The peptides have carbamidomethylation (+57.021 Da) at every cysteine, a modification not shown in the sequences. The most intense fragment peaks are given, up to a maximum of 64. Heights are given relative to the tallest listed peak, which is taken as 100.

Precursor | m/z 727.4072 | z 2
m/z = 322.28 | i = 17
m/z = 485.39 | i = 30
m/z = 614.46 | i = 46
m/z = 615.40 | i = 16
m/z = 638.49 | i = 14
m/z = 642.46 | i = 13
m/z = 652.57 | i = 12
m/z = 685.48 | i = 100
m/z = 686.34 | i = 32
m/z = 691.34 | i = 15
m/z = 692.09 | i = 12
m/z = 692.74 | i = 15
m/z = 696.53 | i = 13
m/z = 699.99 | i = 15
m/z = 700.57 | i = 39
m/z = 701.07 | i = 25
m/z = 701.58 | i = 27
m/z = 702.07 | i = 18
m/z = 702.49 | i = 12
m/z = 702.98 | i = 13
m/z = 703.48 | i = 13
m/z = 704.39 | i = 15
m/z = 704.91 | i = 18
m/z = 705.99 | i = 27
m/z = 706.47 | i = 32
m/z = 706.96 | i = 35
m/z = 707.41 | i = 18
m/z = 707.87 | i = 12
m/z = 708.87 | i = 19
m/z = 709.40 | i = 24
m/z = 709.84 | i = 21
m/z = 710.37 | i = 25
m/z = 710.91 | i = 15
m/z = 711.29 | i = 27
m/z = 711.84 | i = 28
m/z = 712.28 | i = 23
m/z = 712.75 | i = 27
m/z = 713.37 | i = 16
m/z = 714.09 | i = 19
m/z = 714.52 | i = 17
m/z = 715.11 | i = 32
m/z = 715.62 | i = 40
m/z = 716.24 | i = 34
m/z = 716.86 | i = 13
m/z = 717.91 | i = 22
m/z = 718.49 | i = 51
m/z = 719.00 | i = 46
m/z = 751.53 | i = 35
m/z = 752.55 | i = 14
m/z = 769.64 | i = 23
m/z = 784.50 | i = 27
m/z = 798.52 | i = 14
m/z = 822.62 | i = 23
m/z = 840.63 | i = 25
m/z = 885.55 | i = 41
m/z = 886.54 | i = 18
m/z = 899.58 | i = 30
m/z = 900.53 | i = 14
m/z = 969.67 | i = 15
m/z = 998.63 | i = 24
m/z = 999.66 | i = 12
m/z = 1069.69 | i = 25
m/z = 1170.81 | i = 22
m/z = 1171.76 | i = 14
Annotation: 322.28 y2, 485.39 y3, 614.46 y4, 685.48 y5, 798.52 y6, 899.58 y7, 1069.69 y9, 1170.81 y10, 642.46 y11^2, 769.64 b8, 840.63 b9, 969.67 b10, 638.49 b7-H2O, 822.62 b9-H2O, 718.49 parent-H2O^2, 615.40 y4 13C, 686.34 y5 13C, 900.53 y7 13C, 1171.76 y10 13C
Candidate: VALTGLTLAEYFR (99%)
Chemical formula: C68H108N16O19
Error: +1.5 ppm
Explained intensity: 34%
Bond coverage: 9 of 12
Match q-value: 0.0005

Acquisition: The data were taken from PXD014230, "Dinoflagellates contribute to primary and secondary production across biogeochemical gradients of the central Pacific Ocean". Proteins were digested with trypsin. Note that the instrument was Orbitrap Fusion. Fragment masses are of low resolution, good to about 0.5 m/z.